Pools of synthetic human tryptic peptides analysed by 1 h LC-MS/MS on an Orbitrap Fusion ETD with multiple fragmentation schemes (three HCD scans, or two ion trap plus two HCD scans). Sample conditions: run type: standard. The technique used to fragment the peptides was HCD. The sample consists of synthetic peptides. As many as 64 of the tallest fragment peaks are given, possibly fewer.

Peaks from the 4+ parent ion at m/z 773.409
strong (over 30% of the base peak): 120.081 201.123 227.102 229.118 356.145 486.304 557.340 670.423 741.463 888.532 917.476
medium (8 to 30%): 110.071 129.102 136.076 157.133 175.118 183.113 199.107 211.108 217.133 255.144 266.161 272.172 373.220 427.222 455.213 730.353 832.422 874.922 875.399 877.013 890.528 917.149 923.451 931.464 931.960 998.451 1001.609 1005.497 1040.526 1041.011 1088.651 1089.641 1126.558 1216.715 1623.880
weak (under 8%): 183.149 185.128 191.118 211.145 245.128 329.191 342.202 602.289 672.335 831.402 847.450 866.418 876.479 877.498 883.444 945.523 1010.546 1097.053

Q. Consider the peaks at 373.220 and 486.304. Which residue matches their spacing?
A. Observed 113.084, residue mass 113.084, matched to leucine or isoleucine (L/I).

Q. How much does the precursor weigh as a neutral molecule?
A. Applying (m/z − 1.00728) × 4 yields 3089.607 Da.

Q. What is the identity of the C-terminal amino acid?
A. Arginine (R)

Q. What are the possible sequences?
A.
  EVIPEEVFQMHKPFYQSLFALALTPR: confident, 99%

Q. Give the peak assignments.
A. 175.118: y1; 272.172: y2; 373.220: y3; 486.304: y4; 557.340: y5; 670.423: y6; 741.463: y7; 888.532: y8; 1001.609: y9; 1088.651: y10; 1216.715: y11; 1623.880: y14; 1010.546: y17^2; 917.149: y23^3; 229.118: b2; 342.202: b3; 255.144: y2-NH3; 211.108: b2-H2O; 201.123: a2; 157.133: int. AL-CO; 183.149: int. IP-CO; 185.128: int. AL; 199.107: int. TP; 211.145: int. IP; 217.133: int. PF-CO; 227.102: int. PE; 245.128: int. PF; 266.161: int. HK; 356.145: int. PEE; 455.213: int. PEEV; 110.071: imm. H; 120.081: imm. F; 136.076: imm. Y

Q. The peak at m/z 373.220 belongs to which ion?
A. The ion at m/z 373.220 is y3, corresponding to the last 3 residues (TPR), charge 1+.

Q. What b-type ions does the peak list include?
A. b2 and b3.